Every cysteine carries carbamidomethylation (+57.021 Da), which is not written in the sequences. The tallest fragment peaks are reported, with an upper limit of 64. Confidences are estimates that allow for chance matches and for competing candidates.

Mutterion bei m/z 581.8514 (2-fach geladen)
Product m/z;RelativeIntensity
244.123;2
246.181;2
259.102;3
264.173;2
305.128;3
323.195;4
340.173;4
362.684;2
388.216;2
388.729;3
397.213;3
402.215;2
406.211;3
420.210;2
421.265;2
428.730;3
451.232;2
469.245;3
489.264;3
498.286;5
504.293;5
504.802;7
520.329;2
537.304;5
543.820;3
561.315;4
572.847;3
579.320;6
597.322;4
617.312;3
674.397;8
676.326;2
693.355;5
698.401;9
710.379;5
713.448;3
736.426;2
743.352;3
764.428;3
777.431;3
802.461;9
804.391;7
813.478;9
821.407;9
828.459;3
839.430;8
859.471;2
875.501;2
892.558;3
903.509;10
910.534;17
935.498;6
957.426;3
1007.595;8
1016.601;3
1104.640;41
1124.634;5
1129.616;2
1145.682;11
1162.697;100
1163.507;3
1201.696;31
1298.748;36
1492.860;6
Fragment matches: {"561.315": "b4", "674.397": "b5", "802.461": "b6", "903.509": "b7", "1016.601": "b8", "572.847": "precursor-H2O^2", "1162.697": "precursor"}
Likeliest peptide: RQYIIQTIK
Confidence: 90%
Mods: none
Elemental formula: C53H91N15O14
Matched intensity: 29%
Bonds covered: 5 of 8
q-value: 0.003
Protein match: Histidine--tRNA ligase (hisS, A5F9R5)
Stretches of unproven order: R1-I4

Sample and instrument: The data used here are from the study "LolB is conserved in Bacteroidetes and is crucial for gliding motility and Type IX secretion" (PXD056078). Organism of origin: Flavobacterium johnsoniae. The proteins were cleaved with trypsin. Instrument: timsTOF Pro.